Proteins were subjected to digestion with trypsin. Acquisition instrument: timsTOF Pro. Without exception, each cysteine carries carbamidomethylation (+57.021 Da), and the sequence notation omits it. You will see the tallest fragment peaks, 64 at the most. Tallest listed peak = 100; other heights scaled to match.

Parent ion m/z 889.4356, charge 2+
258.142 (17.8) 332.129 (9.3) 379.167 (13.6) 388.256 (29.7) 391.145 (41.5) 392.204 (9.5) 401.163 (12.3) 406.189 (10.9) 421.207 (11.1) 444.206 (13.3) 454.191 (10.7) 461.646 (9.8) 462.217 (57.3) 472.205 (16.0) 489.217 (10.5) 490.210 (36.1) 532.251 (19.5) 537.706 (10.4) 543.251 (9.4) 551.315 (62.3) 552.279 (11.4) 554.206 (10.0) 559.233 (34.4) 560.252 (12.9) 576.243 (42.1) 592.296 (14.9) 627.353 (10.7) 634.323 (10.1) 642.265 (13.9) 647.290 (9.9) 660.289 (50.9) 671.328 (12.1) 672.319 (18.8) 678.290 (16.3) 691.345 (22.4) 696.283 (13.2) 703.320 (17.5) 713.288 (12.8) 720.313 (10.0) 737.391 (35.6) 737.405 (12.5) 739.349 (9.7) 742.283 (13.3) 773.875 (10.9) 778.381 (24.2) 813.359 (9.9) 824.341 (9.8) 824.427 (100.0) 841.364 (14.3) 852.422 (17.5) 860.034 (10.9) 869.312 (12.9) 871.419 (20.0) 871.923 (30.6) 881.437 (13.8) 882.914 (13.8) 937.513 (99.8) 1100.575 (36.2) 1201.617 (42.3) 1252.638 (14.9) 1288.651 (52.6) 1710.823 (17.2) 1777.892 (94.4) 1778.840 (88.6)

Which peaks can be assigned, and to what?
258.142 y(2)-NH3 | 388.256 y(3) | 391.145 b(4) | 462.217 a(5) | 472.205 b(5)-H2O | 490.210 b(5) | 551.315 y(4) | 559.233 b(6)-H2O | 660.289 b(7)-H2O | 678.290 b(7) | 737.405 y(5) | 813.359 a(8) | 824.427 y(6) | 841.364 b(8) | 937.513 y(7) | 1100.575 y(8) | 1201.617 y(9) | 1288.651 y(10)

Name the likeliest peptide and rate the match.
TSSDVSTYLSWYLQK (99%)

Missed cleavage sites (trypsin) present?
No missed cleavages.